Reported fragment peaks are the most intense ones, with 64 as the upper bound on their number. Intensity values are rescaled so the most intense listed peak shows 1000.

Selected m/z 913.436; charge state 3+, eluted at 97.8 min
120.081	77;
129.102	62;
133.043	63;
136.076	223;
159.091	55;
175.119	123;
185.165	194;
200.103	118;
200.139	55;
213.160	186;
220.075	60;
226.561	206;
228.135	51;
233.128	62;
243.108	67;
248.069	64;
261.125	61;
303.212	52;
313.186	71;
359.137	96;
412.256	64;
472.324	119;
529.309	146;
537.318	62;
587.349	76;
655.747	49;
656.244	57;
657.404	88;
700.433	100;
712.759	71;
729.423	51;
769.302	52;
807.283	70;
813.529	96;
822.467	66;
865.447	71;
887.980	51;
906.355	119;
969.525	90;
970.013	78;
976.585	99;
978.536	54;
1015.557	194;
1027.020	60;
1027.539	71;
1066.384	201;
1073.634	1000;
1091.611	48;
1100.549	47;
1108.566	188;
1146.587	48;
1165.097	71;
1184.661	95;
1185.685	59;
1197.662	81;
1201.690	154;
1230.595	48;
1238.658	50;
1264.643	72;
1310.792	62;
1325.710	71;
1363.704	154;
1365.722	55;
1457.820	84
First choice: C[Carbamidomethyl]SYC[Carbamidomethyl]VHVC[Carbamidomethyl]PM[Oxidation]NLQPYLLDLLAR (99%)
PTMs: carbamidomethylation on C1, carbamidomethylation on C4, carbamidomethylation on C8 and oxidation on M10
Molecular formula: C119H188N32O34S4
Cleavages seen: 14 of 21
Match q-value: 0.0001
Order taken from the database: C1-S2, Y3-H6, P9-M10, L19-A21
Fragment ions:
120.081	77 = ?;
129.102	62 = ?;
133.043	63 = a1;
136.076	223 = Y immonium;
159.091	55 = ?;
175.119	123 = y1;
185.165	194 = ?;
200.103	118 = ?;
200.139	55 = internal-NL-28;
213.160	186 = ?;
220.075	60 = a2;
226.561	206 = ?;
228.135	51 = internal-NL;
233.128	62 = internal-PY-28;
243.108	67 = ?;
248.069	64 = b2;
261.125	61 = internal-PY;
303.212	52 = ?;
313.186	71 = ?;
359.137	96 = internal-PM[Oxidation]N;
412.256	64 = ?;
472.324	119 = y4;
529.309	146 = ?;
537.318	62 = y9^2+;
587.349	76 = y5;
655.747	49 = b10^2+;
656.244	57 = b10^2+ M+1;
657.404	88 = ?;
700.433	100 = y6;
712.759	71 = b11^2+;
729.423	51 = ?;
769.302	52 = b12^2+;
807.283	70 = b6;
813.529	96 = y7;
822.467	66 = ?;
865.447	71 = ?;
887.980	51 = ?;
906.355	119 = b7;
969.525	90 = ?;
970.013	78 = ?;
976.585	99 = y8;
978.536	54 = ?;
1015.557	194 = ?;
1027.020	60 = ?;
1027.539	71 = ?;
1066.384	201 = b8;
1073.634	1000 = y9;
1091.611	48 = ?;
1100.549	47 = ?;
1108.566	188 = ?;
1146.587	48 = ?;
1165.097	71 = ?;
1184.661	95 = y10-17;
1185.685	59 = ?;
1197.662	81 = ?;
1201.690	154 = y10;
1230.595	48 = ?;
1238.658	50 = ?;
1264.643	72 = ?;
1310.792	62 = ?;
1325.710	71 = ?;
1363.704	154 = ?;
1365.722	55 = ?;
1457.820	84 = ?
Further peaks fit a co-eluting peptide: VLAQIYDYMSVFLNNQAIKPEKR, charge 3, m/z 914.15; its peaks: b2 213.160, y2 303.212, b4 412.256, y4 529.309, y5 657.404, y10 1197.662, y12 1457.820

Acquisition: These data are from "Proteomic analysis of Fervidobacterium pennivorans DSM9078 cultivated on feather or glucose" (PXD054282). Material from Fervidobacterium pennivorans DSM 9078 was analysed. Sample details: strain: DSM 9078; genome: CP003260. The protease here was trypsin. Instrument: Orbitrap Exploris 480.